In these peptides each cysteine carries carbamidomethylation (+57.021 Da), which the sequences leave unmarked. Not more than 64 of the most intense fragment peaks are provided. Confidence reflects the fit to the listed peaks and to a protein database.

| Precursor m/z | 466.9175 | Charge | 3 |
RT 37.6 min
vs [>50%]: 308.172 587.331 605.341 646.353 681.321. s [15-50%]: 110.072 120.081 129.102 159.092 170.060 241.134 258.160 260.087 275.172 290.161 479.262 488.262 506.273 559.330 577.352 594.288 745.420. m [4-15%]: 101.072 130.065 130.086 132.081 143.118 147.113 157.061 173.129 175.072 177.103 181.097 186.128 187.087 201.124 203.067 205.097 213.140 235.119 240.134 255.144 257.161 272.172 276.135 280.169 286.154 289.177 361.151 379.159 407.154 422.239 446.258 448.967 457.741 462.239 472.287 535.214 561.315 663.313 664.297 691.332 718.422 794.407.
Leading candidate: GIHPTVISDGFQK
Chance of being right: 0.99
Modified residues: none; Chemical formula: C63H99N17O19; Mass error: +0.3 ppm; Cleavages seen: 9 of 12; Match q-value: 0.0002; Neutral mass: 1397.731 Da; Order not fixed by the main ion series: G1-H3, P4-T5
Peak identities: Imm-Q 101.072, Imm-H 110.072, Imm-F 120.081, y1-H2O 129.102, y1-NH3 130.086, a2 143.118, y1 147.113, int TV-CO 173.129, int SD-CO 175.072, int GF-CO 177.103, int TV 201.124, int SD 203.067, int GF 205.097, int HP 235.119, y4++ 240.134, y2-H2O 257.161, int SDG 260.087, y2 275.172, int FQ 276.135, b3-H2O 290.161, b3 308.172, int SDGF 407.154, y3 422.239, y4-NH3 462.239, y4 479.262, b5-H2O 488.262, b5 506.273, b6-H2O 587.331, y5 594.288, b6 605.341, y6-H2O 663.313, y6-NH3 664.297, y6 681.321, b7 718.422, y7 794.407

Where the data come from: Digestion enzyme: trypsin. Measured on Q Exactive (HCD).